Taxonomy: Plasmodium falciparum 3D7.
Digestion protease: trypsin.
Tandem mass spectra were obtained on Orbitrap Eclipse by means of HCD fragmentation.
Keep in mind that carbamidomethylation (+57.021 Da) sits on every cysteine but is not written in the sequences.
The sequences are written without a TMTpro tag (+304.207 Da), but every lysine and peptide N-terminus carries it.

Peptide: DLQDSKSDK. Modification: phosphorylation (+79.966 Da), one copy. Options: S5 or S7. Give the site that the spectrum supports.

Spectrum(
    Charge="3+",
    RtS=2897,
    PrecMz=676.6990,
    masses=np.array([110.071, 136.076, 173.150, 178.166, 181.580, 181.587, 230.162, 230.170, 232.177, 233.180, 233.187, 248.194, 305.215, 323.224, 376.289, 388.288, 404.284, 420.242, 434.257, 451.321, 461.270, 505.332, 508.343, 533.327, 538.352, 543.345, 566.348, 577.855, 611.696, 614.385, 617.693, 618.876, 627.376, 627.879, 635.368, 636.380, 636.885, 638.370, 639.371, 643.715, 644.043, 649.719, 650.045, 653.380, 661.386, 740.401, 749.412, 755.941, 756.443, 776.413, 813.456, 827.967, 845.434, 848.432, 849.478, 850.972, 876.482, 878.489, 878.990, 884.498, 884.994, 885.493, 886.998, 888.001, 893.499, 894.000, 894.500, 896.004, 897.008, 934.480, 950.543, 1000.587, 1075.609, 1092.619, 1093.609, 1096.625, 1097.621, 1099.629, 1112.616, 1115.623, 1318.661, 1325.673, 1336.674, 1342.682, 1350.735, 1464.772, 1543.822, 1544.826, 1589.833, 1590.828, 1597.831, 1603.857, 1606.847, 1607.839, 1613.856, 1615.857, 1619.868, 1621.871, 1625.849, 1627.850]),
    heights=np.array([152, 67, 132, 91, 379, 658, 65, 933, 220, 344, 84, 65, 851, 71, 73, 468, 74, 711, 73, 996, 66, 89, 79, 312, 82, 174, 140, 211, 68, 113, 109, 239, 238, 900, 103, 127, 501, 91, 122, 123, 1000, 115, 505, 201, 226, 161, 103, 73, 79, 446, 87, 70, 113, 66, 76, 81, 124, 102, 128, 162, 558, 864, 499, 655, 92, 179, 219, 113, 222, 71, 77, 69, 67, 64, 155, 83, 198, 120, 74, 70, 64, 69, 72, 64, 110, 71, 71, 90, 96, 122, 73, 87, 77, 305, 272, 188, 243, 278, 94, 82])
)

The fragment evidence, y4++ at 543.345 and y3+ at 653.380, agrees with S5 but not with S7. The position is S5, as in DLQDS(ph)KSDK.

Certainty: near certain
Assignments: {"intact tag": 305.22, "b1+": 420.24, "y1+": 451.32, "a2+": 505.33, "b2+": 533.33, "y4++": 543.35, "y2+": 566.35, "y5-H3PO4++": 577.86, "y3-H2O+": 635.37, "b6-H3PO4++": 639.37, "prec-H3PO4+++": 644.04, "y3+": 653.38, "b3+": 661.39, "b8-H3PO4++": 740.40, "y8-H3PO4++": 755.94, "y8-H3PO4++ 13C": 756.44, "b4+": 776.41, "b5-H3PO4+": 845.43, "y8-H2O+": 1590.83}